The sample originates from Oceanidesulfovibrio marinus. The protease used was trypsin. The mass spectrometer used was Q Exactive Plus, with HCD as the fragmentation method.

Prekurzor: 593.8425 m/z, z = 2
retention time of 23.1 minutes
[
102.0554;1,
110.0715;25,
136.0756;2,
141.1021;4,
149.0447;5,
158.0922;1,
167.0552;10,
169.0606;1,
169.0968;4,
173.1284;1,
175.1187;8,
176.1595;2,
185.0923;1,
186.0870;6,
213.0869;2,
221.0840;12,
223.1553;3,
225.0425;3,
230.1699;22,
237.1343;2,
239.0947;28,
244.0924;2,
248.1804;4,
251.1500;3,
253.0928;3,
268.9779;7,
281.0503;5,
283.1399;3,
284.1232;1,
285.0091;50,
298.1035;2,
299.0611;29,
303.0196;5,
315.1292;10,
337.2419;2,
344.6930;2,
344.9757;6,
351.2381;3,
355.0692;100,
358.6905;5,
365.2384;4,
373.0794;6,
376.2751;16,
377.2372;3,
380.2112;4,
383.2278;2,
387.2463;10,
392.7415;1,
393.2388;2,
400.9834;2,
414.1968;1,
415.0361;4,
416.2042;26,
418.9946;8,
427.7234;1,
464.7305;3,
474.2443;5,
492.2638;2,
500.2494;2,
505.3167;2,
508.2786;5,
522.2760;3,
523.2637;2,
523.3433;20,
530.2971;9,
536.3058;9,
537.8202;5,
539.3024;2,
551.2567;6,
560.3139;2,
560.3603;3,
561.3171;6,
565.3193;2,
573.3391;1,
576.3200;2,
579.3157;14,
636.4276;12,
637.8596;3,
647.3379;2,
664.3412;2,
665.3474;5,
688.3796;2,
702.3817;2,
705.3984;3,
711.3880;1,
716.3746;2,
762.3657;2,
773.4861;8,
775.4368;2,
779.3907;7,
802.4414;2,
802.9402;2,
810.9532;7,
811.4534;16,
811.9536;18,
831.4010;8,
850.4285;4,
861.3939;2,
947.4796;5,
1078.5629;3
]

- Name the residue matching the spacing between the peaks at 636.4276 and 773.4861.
  The residue matching the gap of 137.0585 is histidine (H), residue mass 137.0589.

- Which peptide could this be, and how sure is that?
  1) ANEVHIFK(+229.16): almost certain

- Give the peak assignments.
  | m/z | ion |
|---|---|
| 376.2751 | y1 |
| 523.3433 | y2 |
| 636.4276 | y3 |
| 773.4861 | y4 |
| 387.2463 | y4++ |
| 186.0870 | b2 |
| 315.1292 | b3 |
| 414.1968 | b4 |
| 551.2567 | b5 |
| 664.3412 | b6 |
| 169.0606 | b2-NH3 |
| 298.1035 | b3-NH3 |
| 158.0922 | a2 |
| 523.2637 | a5 |
| 102.0554 | imm(E) |
| 110.0715 | imm(H) |
| 230.1699 | intact tag |